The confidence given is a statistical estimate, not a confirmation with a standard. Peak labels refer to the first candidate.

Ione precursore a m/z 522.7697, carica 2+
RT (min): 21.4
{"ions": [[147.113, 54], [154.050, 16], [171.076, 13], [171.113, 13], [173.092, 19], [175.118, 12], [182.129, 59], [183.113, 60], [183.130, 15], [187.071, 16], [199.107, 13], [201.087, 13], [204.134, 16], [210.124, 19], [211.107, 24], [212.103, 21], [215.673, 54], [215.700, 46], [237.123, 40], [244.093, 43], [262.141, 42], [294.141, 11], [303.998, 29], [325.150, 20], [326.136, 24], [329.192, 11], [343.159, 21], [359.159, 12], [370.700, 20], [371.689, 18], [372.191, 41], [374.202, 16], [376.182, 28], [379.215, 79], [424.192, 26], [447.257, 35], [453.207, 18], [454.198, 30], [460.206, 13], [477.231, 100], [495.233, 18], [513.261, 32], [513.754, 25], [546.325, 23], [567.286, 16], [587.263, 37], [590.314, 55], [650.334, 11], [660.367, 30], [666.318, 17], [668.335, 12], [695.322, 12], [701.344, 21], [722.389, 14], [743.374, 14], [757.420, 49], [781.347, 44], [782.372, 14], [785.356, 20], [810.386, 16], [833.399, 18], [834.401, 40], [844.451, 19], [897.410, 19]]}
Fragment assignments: 147.113 is y1 +K, 447.257 is y4 +SNV, 546.325 is y5 +V, 660.367 is y6 +N, 757.420 is y7 +P, 379.215 is y7^2+, 844.451 is y8 +S, 201.087 is b2 +EA, 370.700 is y7-17^2+, 781.347 is b8-18, 173.092 is a2
Assignment: EASPNVSNVK 99%
Mods: none; Elemental formula: C43H73N13O17; Share of listed intensity explained: 22%; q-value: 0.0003; Measured neutral mass: 1043.525 Da

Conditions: The sample analysed here came from Bos taurus. The digestion used trypsin. Mass spectrometer Q Exactive, fragmentation HCD.